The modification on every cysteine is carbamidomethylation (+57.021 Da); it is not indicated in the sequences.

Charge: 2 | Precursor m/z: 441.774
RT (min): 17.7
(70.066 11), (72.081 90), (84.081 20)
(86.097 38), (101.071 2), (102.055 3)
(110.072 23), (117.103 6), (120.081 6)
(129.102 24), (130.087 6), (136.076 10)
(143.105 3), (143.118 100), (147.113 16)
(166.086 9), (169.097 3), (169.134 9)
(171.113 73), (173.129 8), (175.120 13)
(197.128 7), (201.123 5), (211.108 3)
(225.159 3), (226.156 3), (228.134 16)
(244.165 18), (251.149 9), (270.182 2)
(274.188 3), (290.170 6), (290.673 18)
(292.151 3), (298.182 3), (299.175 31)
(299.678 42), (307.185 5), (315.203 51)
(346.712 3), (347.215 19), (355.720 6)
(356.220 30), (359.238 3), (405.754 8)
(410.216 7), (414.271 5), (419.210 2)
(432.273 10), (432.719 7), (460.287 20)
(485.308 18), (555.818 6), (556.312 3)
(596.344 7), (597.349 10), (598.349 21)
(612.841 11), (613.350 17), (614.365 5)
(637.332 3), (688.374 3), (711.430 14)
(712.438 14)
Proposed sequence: AVVQAVPAK
Estimated probability: 0.98
Also possible: none
Formula: C40H71N11O11
Intensity explained: 51%
Protein match: Aldehyde dehydrogenase domain-containing protein (PSYICH_LOCUS13987, A0A9P0GJC4)
Organism: Psylliodes chrysocephalus
Measured neutral mass: 881.533 Da
Fragment assignments: imm(P) (70.066); imm(V) (72.081); imm(K-NH3) (84.081); imm(Q) (101.071); y1-H2O (129.102); y1-NH3 (130.087); a2 (143.118); y1 (147.113); int PA (169.097); int VP-CO (169.134); b2 (171.113); int VP (197.128); y2-NH3 (201.123); int VQ (228.134); b3 (270.182); y6^2 (307.185); y3 (315.203); y4 (414.271); y5 (485.308); y6-NH3 (596.344); y7 (712.438)

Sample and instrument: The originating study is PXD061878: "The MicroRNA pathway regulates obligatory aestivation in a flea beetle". The origin of the sample is Psylliodes chrysocephalus. Conditions of this sample: material: whole body, adult females (pool of 4). Protease: trypsin. MS instrument: Q Exactive | fragmentation: HCD.